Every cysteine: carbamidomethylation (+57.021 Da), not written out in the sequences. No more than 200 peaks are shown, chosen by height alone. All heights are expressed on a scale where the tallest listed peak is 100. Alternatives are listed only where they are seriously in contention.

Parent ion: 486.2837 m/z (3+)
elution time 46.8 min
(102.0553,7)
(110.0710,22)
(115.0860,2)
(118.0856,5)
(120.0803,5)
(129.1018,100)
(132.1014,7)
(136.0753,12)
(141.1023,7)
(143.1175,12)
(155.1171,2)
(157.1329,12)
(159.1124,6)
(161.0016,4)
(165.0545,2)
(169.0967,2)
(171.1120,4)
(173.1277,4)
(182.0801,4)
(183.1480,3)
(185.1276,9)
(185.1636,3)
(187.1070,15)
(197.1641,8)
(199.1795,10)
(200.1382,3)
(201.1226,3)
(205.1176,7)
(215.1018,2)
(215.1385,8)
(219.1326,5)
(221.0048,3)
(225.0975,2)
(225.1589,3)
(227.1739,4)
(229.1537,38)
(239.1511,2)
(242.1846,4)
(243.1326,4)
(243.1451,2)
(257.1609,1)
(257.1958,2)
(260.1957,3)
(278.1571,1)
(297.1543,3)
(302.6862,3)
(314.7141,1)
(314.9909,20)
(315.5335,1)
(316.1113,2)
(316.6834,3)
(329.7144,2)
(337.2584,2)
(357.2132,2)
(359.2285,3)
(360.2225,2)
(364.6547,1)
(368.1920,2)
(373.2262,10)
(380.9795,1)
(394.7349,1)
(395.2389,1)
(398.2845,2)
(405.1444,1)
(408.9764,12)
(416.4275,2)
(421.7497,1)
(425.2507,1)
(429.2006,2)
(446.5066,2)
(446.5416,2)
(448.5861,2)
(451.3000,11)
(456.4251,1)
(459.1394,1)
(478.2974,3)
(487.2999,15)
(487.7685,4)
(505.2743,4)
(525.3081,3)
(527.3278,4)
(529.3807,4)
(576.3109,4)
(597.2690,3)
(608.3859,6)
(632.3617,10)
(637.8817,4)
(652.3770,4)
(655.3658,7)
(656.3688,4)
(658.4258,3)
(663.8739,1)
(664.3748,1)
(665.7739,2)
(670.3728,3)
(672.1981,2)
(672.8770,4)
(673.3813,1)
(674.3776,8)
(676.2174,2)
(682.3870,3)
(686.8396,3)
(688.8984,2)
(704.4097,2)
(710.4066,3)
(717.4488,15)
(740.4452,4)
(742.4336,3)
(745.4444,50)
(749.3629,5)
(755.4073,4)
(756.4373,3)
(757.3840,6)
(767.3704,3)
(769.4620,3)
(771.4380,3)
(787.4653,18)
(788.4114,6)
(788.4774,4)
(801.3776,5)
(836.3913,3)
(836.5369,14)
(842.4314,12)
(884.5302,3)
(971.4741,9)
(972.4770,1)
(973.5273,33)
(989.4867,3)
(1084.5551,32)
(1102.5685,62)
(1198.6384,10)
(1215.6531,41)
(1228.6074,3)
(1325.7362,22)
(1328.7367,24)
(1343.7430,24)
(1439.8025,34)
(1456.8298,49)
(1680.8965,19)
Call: KLLEGEEERLKL (0.99)
Chemical formula: C64H113N17O21; Calculated mass: 1455.8297 Da; Bonds covered: 10 of 11; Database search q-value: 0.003; Stretches of unproven order: G5-E6
Fragment assignments: imm E 102.0553, y(1) 132.1014, b(2)-NH3 225.1589, b(2) 242.1846, y(2) 260.1957, internal-EGE 316.1113, y(5)^2+ 329.7144, b(3)-H2O 337.2584, y(9)^3+ 368.1920, internal-RLK 398.2845, internal-ERLK 527.3278, y(4) 529.3807, y(5) 658.4258, b(6) 670.3728, y(6) 787.4653, y(8) 973.5273, b(9) 1084.5551, y(9) 1102.5685, y(10) 1215.6531, b(11) 1325.7362, y(11) 1328.7367, p 1456.8298

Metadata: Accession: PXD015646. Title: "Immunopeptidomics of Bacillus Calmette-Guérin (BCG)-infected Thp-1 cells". Conditions of this sample: organism: Homo sapiens infected with Mycobacterium bovis BCG; strain: THP-1; material: macrophage-like cells (PMA-differentiated); treatment: infection with BCG-GFP; extract: HLA class I-bound peptides (W6/32 immunoprecipitation); fraction: pooled even HPLC fractions. Take into account that no protease digestion was applied to these peptides. Spectra were acquired on Orbitrap Fusion Lumos.